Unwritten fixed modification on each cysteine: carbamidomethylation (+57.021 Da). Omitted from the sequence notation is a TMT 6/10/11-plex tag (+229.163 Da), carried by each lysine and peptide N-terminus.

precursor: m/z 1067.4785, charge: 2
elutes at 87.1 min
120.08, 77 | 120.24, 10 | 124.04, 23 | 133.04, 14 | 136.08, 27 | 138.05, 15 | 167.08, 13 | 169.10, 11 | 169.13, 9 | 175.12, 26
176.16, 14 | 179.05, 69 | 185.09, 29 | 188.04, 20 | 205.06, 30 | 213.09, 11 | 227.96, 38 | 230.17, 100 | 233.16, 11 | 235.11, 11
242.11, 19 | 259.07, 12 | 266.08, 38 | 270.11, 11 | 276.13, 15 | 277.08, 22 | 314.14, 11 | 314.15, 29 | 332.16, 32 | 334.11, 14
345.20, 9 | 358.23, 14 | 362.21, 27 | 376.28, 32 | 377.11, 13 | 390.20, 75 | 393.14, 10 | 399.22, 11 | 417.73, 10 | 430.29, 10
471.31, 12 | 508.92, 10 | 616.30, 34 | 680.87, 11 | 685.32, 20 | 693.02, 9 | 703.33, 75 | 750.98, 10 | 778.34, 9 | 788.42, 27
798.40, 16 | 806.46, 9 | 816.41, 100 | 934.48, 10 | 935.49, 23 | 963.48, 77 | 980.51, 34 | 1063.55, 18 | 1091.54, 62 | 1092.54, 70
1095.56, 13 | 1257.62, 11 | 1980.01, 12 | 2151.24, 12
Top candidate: CPESLFQPSFLGM(ox)ESC
Confidence: good
Other contenders: none
Error: +0.2 ppm; Bond coverage: 8 of 15; Observed mass: 2132.942 Da; Peptide ends: one end was not made by the enzyme
Annotation:
120.08, 77 (imm F) | 120.24, 10 (unknown) | 124.04, 23 (unknown) | 133.04, 14 (imm C(cam)) | 136.08, 27 (unknown) | 138.05, 15 (unknown) | 167.08, 13 (int(PS-H2O)) | 169.10, 11 (unknown) | 169.13, 9 (unknown) | 175.12, 26 (unknown)
176.16, 14 (unknown) | 179.05, 69 (y(1)) | 185.09, 29 (int(PS)) | 188.04, 20 (unknown) | 205.06, 30 (int(GM(ox))) | 213.09, 11 (unknown) | 227.96, 38 (unknown) | 230.17, 100 (tag ion) | 233.16, 11 (unknown) | 235.11, 11 (int(SF))
242.11, 19 (unknown) | 259.07, 12 (int(M(ox)E-H2O)) | 266.08, 38 (y(2)) | 270.11, 11 (unknown) | 276.13, 15 (int(FQ)) | 277.08, 22 (int(M(ox)E)) | 314.14, 11 (int(PES)) | 314.15, 29 (int(PSF-H2O)) | 332.16, 32 (int(PSF)) | 334.11, 14 (int(GM(ox)E))
345.20, 9 (unknown) | 358.23, 14 (unknown) | 362.21, 27 (a(1)) | 376.28, 32 (unknown) | 377.11, 13 (y(3)-H2O) | 390.20, 75 (b(1)) | 393.14, 10 (unknown) | 399.22, 11 (unknown) | 417.73, 10 (unknown) | 430.29, 10 (unknown)
471.31, 12 (unknown) | 508.92, 10 (unknown) | 616.30, 34 (b(3)) | 680.87, 11 (unknown) | 685.32, 20 (b(4)-H2O) | 693.02, 9 (unknown) | 703.33, 75 (b(4)) | 750.98, 10 (unknown) | 778.34, 9 (unknown) | 788.42, 27 (a(5))
798.40, 16 (b(5)-H2O) | 806.46, 9 (unknown) | 816.41, 100 (b(5)) | 934.48, 10 (unknown) | 935.49, 23 (a(6)) | 963.48, 77 (b(6)) | 980.51, 34 (unknown) | 1063.55, 18 (a(7)) | 1091.54, 62 (b(7)) | 1092.54, 70 (b(7) iso1)
1095.56, 13 (unknown) | 1257.62, 11 (b(9)-H2O) | 1980.01, 12 (unknown) | 2151.24, 12 (unknown)

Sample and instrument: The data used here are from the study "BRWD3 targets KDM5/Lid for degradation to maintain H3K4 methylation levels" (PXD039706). The specimen is from Drosophila melanogaster. Protease for the digest: trypsin. Fragmentation: HCD; instrument: Orbitrap Fusion.